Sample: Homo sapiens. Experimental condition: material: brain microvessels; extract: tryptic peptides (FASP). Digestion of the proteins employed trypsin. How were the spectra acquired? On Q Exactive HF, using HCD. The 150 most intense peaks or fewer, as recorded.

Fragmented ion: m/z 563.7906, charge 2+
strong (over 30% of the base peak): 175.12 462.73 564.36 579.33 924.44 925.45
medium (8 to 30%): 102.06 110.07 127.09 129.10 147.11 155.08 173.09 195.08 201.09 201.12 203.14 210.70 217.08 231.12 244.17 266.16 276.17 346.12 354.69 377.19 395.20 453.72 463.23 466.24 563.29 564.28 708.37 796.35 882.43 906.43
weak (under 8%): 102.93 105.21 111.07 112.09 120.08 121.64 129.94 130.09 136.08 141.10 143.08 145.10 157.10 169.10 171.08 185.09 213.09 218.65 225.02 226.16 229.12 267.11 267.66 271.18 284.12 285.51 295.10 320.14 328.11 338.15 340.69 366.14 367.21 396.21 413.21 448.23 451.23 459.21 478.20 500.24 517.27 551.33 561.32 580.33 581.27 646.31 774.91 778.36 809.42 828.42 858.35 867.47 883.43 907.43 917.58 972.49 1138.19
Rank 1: KHEAIETDIA (secure)
Formula: C48H79N13O18
Monoisotopic mass: 1125.5666 Da
Share of listed intensity explained: 54%
Bond coverage: 7 of 9
Protein match: Spectrin beta chain, non-erythrocytic 1 (SPTBN1, Q01082)
Position in protein: 463-472
Taxon: Homo sapiens
Order not fixed by the main ion series: K1-H2, I9-A10
Peak annotations: 203.14 -> y2, 266.16 -> b2, 395.20 -> b3, 466.24 -> b4, 579.33 -> b5, 708.37 -> b6, 354.69 -> b6^2, 809.42 -> b7, 924.44 -> b8, 462.73 -> b8^2, 377.19 -> b3-18, 448.23 -> b4-18, 561.32 -> b5-18, 906.43 -> b8-18, 453.72 -> b8-18^2, 367.21 -> a3, 551.33 -> a5, 173.09 -> internal-EA-28, 201.09 -> internal-EA, 201.12 -> internal-DI-28, 217.08 -> internal-TD, 229.12 -> internal-DI, 267.11 -> internal-HE, 320.14 -> internal-HEA-18, 328.11 -> internal-ETD-18, 338.15 -> internal-HEA, 346.12 -> internal-ETD, 451.23 -> internal-HEAI, 459.21 -> internal-IETD, 102.06 -> immonium E, 110.07 -> immonium H, 396.21 -> b3 13C, 463.23 -> b8^2 13C, 580.33 -> b5 13C, 907.43 -> b8-18 13C, 925.45 -> b8 13C